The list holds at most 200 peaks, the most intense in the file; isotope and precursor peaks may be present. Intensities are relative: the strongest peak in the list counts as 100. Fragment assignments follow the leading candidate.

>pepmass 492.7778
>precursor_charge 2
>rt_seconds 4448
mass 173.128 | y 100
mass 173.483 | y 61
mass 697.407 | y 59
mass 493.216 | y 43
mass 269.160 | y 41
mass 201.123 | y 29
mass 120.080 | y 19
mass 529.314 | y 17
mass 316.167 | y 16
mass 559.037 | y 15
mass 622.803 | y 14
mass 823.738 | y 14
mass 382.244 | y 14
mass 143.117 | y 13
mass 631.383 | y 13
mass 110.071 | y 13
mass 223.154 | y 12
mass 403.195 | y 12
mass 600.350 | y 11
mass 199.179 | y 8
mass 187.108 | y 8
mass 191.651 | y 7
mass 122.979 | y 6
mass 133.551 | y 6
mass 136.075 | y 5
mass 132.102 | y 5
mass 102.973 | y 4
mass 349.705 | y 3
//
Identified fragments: 173.128 a2 | 697.407 y6 | 269.160 y2 | 201.123 b2 | 120.080 Imm-F | 529.314 y4 | 316.167 internal PAF | 382.244 y3 | 110.071 Imm-H | 403.195 internal SPAF | 600.350 y5 | 132.102 y1
Peptide call: SISPAFLHL (confidence 99%)
Modifications: none; Elemental formula: C47H73N11O12; Calculated mass: 983.5440 Da; Precursor mass error: -3.0 ppm; Intensity explained: 59%; Bond coverage: 7 of 8; Taxon: Homo sapiens; Observed mass: 983.541 Da

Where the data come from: Taxonomy: Homo sapiens. Sample details: run type: fraction series; strain: SK-N-MC expressing HLA-A*02:01; material: cells; health: Ewing sarcoma; treatment: untreated; extract: HLA class I peptides (bb7.2 immunoprecipitation); fraction: 10. No protease was added before measurement. Note that the instrument was Orbitrap Fusion.